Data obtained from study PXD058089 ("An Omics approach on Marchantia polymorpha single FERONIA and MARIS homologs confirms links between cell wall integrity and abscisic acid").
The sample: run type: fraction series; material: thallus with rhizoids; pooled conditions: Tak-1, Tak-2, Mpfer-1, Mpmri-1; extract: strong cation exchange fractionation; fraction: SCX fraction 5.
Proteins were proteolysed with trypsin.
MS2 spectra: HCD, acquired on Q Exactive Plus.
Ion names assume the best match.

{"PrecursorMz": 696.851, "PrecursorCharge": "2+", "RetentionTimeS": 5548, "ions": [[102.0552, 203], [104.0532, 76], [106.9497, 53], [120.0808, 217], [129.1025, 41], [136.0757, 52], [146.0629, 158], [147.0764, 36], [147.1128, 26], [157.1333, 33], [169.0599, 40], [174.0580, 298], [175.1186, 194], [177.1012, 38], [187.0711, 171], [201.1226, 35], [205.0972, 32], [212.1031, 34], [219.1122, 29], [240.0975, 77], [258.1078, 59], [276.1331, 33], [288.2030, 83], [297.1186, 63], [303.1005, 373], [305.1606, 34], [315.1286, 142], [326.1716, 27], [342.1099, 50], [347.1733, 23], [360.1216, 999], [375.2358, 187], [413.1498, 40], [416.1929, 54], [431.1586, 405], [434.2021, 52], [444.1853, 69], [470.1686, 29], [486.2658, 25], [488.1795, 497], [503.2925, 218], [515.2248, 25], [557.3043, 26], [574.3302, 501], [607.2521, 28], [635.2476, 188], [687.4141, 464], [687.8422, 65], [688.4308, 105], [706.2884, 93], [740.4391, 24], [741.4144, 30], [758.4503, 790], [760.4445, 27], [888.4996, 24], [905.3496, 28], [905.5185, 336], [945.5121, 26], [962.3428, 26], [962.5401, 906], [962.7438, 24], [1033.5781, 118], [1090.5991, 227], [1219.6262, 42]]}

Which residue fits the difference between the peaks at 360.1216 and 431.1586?
Gap of 71.0370 observed, consistent with residue mass 71.0371 for alanine (A).

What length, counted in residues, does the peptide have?
A total of 13 residues.

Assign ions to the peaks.
175.1186 (y(1) +R), 288.2030 (y(2) +L), 375.2358 (y(3) +S), 503.2925 (y(4) +Q), 574.3302 (y(5) +A), 687.4141 (y(6) +L), 758.4503 (y(7) +A), 905.5185 (y(8) +F), 962.5401 (y(9) +G), 1033.5781 (y(10) +A), 1090.5991 (y(11) +G), 174.0580 (b(1) +(ac)-M), 303.1005 (b(2) +E), 360.1216 (b(3) +G), 431.1586 (b(4) +A), 488.1795 (b(5) +G), 635.2476 (b(6) +F), 706.2884 (b(7) +A), 486.2658 (y(4)-17), 557.3043 (y(5)-17), 740.4391 (y(7)-18), 888.4996 (y(8)-17), 945.5121 (y(9)-17), 342.1099 (b(3)-18), 413.1498 (b(4)-18), 470.1686 (b(5)-18), 146.0629 (a(1)), 607.2521 (a(6)), 687.8422 (p-18^2), 169.0599 (int. EG-18), 177.1012 (int. GF-28), 187.0711 (int. EG), 201.1226 (int. SL), 205.0972 (int. GF), 219.1122 (int. FA), 240.0975 (int. EGA-18), 258.1078 (int. EGA), 276.1331 (int. AGF), 315.1286 (int. EGAG), 347.1733 (int. AGFA), 102.0552 (immonium E), 104.0532 (immonium M), 120.0808 (immonium F)

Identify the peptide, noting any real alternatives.
(ac)-MEGAGFALAQSLR - 99%